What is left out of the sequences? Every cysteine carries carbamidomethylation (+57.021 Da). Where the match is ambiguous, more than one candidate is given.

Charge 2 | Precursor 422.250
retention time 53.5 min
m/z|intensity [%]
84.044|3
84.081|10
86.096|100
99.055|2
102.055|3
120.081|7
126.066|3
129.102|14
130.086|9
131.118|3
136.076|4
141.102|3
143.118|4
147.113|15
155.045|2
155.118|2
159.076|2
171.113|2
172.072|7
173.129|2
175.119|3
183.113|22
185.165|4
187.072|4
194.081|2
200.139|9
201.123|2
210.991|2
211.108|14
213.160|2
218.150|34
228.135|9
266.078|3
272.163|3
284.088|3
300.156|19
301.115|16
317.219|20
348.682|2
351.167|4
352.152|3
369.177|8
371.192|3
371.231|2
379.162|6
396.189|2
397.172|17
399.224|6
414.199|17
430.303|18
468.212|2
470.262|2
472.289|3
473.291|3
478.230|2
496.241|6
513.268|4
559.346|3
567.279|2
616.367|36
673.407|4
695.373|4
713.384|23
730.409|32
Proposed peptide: LNGELVAK
P(correct): 0.99
Competing matches: n/a
Formula: C37H66N10O12; Calculated mass: 842.4862 Da; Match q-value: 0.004; Precursor neutral mass: 842.485 Da; Order not fixed by the main ion series: none
Matched peaks: y1 (147.113); y2 (218.150); y3 (317.219); y4 (430.303); y5 (559.346); y6 (616.367); y7 (730.409); b2 (228.135); b4 (414.199); y1-H2O (129.102); y1-NH3 (130.086); y2-NH3 (201.123); y7-NH3 (713.384); b2-NH3 (211.108); b4-H2O (396.189); b4-NH3 (397.172); a2 (200.139); int. VA-CO (143.118); int. GE-CO (159.076); int. VA (171.113); int. NG (172.072); int. LV-CO (185.165); int. GE (187.072); int. LV (213.160); int. GEL (300.156); int. NGE (301.115); int. GELV (399.224); Imm-E-H2O (84.044); Imm-K-NH3 (84.081); Imm-L/I (86.096); Imm-E (102.055)

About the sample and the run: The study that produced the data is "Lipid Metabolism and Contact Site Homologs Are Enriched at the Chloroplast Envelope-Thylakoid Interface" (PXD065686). The origin of the sample is Lathyrus oleraceus. The sample: material: chloroplast membrane fraction; extract: sucrose gradient membrane fraction, in-gel tryptic digest. The enzyme used for digestion was trypsin. The experiment used Orbitrap Eclipse as its mass spectrometer.